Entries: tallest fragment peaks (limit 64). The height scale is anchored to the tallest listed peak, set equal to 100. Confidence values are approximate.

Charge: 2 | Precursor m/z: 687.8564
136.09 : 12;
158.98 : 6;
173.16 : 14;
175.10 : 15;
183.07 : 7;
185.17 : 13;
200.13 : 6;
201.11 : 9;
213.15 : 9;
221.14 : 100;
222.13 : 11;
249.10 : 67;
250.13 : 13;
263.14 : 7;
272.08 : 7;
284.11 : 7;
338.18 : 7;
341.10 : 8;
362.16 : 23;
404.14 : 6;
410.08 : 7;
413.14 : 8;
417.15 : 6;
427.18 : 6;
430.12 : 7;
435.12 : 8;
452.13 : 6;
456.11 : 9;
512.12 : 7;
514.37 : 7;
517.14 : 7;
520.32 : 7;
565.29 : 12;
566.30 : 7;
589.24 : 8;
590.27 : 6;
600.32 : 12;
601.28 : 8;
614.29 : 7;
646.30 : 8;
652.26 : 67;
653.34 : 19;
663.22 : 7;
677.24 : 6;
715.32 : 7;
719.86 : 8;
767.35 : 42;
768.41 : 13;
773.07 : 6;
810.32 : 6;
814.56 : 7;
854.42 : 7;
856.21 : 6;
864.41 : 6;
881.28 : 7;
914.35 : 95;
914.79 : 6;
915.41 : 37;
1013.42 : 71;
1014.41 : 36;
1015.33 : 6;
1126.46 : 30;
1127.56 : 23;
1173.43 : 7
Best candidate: TFIVFDSLNYR (confident, 99%)
Modifications: none
Calculated monoisotopic mass: 1373.6980 Da
Explained intensity: 63%
Measured neutral mass: 1373.698 Da
Assigned peaks: 221.14 -> a2 | 914.35 -> y7 | 1013.42 -> y8 | 249.10 -> b2 | 652.26 -> y5 | 767.35 -> y6 | 1014.41 -> y8 iso1 | 1126.46 -> y9 | 362.16 -> b3 | 1127.56 -> y9 iso1 | 653.34 -> y5 iso1 | 175.10 -> y1 | 768.41 -> y6 iso1 | 565.29 -> y4 | 136.09 -> imm(Y) | 435.12 -> y3-NH3 | 338.18 -> y2 | 810.32 -> b7 | 452.13 -> y3

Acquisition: Origin (species): Trichodesmium erythraeum IMS101. Conditions of this sample: strain: IMS101. Protein digestion was performed with trypsin. Recorded on Orbitrap Fusion. Fragment masses are of low resolution, good to about 0.5 m/z.